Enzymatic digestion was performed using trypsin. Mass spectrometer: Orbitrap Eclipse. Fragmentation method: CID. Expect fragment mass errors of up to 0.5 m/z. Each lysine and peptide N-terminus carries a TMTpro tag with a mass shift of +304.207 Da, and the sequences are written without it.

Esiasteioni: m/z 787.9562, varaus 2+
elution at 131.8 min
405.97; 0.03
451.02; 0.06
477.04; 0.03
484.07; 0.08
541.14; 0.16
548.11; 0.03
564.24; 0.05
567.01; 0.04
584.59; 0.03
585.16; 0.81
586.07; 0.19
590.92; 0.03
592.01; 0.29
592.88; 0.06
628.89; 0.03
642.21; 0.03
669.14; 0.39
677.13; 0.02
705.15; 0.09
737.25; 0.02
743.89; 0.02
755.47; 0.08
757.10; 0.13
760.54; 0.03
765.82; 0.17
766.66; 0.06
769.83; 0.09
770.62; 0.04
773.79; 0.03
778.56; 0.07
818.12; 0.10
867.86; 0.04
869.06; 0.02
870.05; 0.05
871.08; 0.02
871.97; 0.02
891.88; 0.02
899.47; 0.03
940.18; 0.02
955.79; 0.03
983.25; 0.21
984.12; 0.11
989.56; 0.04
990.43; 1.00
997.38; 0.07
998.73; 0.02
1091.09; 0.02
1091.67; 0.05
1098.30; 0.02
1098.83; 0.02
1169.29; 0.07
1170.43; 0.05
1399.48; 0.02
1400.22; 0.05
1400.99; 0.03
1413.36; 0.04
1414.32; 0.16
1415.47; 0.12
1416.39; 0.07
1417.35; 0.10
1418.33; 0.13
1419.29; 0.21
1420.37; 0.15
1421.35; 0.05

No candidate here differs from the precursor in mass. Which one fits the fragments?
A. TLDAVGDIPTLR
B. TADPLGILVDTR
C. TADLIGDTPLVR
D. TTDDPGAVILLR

Candidate C. b and y ions with a match: 6 for A, 9 for B, 15 for C and 7 for D.

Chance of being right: 99%
Identified fragments:
b1: 405.97
b2: 477.04
y4: 484.07
y5-H2O: 567.01
y5: 585.16
y5 isotope: 586.07
b3: 592.01
b3 isotope: 592.88
a4: 677.13
b4: 705.15
y7: 757.10
b5: 818.12
y9: 983.25
y9 isotope: 984.12
b7: 990.43
y10: 1098.30
y11: 1169.29